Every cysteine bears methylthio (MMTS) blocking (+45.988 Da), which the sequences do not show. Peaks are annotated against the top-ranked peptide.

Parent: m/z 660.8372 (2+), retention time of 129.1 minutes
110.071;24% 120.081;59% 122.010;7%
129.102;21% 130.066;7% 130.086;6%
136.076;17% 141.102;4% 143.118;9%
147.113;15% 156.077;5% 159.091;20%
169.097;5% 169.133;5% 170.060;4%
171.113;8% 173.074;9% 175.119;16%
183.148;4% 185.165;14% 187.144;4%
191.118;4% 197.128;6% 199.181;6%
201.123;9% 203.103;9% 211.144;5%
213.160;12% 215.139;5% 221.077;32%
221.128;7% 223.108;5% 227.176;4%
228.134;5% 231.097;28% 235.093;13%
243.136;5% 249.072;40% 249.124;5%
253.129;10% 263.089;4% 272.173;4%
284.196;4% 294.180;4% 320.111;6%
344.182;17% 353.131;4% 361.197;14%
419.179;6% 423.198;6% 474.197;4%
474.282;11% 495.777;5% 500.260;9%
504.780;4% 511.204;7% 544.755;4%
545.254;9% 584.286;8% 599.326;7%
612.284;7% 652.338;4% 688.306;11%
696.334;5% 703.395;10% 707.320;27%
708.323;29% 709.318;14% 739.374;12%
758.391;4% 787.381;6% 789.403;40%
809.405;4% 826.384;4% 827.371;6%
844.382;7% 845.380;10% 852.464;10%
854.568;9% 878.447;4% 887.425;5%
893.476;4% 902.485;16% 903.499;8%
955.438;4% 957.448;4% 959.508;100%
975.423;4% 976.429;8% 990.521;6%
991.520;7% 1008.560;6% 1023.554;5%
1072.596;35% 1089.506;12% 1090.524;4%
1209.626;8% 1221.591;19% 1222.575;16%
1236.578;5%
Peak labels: y1 at 175.119, y2 at 361.197, y3 at 474.282, y5 at 789.403, y6 at 902.485, y7 at 959.508, y8 at 1072.596, y9 at 1221.591, b2 at 249.072, b4 at 419.179, a2 at 221.077, int. IGL at 284.196, int. CIG at 320.111, immonium W at 159.091
Possible identities:
  VCIGLEWLWR	firm
Molecular formula: C62H93N15O13S2; Monoisotopic mass: 1319.6519 Da; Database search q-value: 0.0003; Neutral mass: 1319.660 Da; Residues the ladder does not order: E6-W7

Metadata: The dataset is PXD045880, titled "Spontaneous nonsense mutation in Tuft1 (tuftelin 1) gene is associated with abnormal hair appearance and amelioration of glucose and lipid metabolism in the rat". The sample material stems from Rattus norvegicus. Conditions of this sample: strain: BXH6 recombinant inbred; material: liver; genotype: Tuft1 nonsense mutant. Protein digestion was performed with trypsin. For these measurements the instrument was Orbitrap Exploris 480 and fragmentation was done by HCD.